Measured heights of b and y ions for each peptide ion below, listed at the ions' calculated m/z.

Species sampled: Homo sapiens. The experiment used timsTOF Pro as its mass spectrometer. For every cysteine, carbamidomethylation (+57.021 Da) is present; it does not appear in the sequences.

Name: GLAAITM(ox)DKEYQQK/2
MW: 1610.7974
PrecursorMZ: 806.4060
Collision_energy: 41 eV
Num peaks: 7
242.15 41 b_3
313.19 100 b_4
426.27 18 b_5
566.29 41 y_4
938.46 35 y_7
1046.52 38 b_10
1299.62 65 y_10

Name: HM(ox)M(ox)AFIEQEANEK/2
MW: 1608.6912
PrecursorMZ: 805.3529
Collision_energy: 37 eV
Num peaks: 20
276.16 12 y_2
285.10 100 b_2
390.20 93 y_3
432.14 12 b_3
461.24 95 y_4
503.17 99 b_4
590.28 12 y_5
650.24 81 b_5
718.34 42 y_6
763.33 48 b_6
847.38 40 y_7
892.37 35 b_7
960.46 29 y_8
1020.43 65 b_8
1107.53 62 y_9
1149.47 34 b_9
1178.57 49 y_10
1220.51 26 b_10
1325.60 12 y_11
1472.64 12 y_12

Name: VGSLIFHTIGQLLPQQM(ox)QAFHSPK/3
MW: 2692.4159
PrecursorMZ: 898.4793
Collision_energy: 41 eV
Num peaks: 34
244.17 22 y_2
308.17 42 y_5^2+
331.20 83 y_3
357.21 34 b_4
468.26 30 y_4
470.30 30 b_5
484.78 12 b_9^2+
577.32 55 b_11^2+
615.32 30 y_5
617.37 25 b_6
633.86 77 b_12^2+
657.82 100 y_11^2+
686.36 29 y_6
690.41 15 b_13^2+
714.36 40 y_12^2+
754.42 25 b_7
770.90 29 y_13^2+
814.42 35 y_7
834.93 16 y_14^2+
855.47 6 b_8
863.44 27 y_15^2+
866.99 42 b_16^2+
961.46 34 y_8
968.56 42 b_9
970.51 20 y_17^2+
1039.04 12 y_18^2+
1089.51 5 y_9
1112.57 25 y_19^2+
1113.59 12 b_20^2+
1153.64 28 b_11
1169.11 13 y_20^2+
1266.72 12 b_12
1314.63 11 y_11
1379.80 8 b_13

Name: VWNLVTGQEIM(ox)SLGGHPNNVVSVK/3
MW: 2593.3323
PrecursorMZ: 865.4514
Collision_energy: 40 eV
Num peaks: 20
286.15 66 b_2
323.20 43 y_6^2+
400.20 63 b_3
513.28 100 b_4
554.30 58 y_11^2+
612.35 55 b_5
713.40 70 b_6
848.94 66 y_16^2+
856.49 27 y_8
869.93 57 b_16^2+
941.48 67 y_18^2+
975.48 42 b_18^2+
992.00 84 y_19^2+
1041.54 59 y_20^2+
1050.57 29 y_10
1098.08 33 y_21^2+
1107.59 69 y_11
1155.10 42 y_22^2+
1220.67 42 y_12
1307.71 29 y_13

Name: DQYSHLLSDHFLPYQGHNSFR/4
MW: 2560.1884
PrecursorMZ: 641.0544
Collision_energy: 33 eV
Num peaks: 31
244.09 16 b_2
322.19 17 y_2
330.66 26 y_5^2+
407.16 28 b_3
409.22 15 y_3
494.19 10 b_4
504.74 31 y_8^2+
523.26 56 y_4
553.26 100 y_9^2+
598.77 30 b_10^2+
609.80 31 y_10^2+
631.25 19 b_5
660.32 16 y_5
672.30 47 b_11^2+
717.34 41 y_6
728.85 29 b_12^2+
744.33 20 b_6
751.87 15 y_12^2+
845.40 20 y_7
852.90 25 y_14^2+
909.44 20 y_15^2+
944.45 21 b_8
1008.46 15 y_8
1059.47 16 b_9
1078.03 17 y_18^2+
1105.52 21 y_9
1196.53 19 b_10
1218.60 20 y_10
1343.60 14 b_11
1456.69 21 b_12
1553.74 5 b_13

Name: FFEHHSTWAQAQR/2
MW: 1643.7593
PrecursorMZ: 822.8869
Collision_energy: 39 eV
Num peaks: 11
303.18 100 y_2
502.27 56 y_4
561.25 50 b_4
573.31 61 y_5
698.30 67 b_5
759.39 63 y_6
785.34 67 b_6
860.44 81 y_7
947.47 55 y_8
1084.53 38 y_9
1271.56 53 b_10

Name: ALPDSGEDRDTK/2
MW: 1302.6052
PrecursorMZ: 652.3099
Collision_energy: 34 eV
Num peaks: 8
248.16 51 y_2
519.29 56 y_4
634.32 64 y_5
820.38 71 y_7
907.41 23 y_8
1022.44 38 y_9
1056.46 38 b_10
1119.49 100 y_10

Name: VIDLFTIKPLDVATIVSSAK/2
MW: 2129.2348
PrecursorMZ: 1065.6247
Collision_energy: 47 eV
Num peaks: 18
218.15 52 y_2
305.18 57 y_3
328.19 95 b_3
392.21 100 y_4
441.27 45 b_4
491.28 58 y_5
588.34 33 b_5
604.37 43 y_6
689.39 97 b_6
705.41 31 y_7
776.45 57 y_8
802.47 21 b_7
875.52 73 y_9
930.57 37 b_8
990.55 62 y_10
1200.68 44 y_12
1328.78 10 y_13
1542.91 29 y_15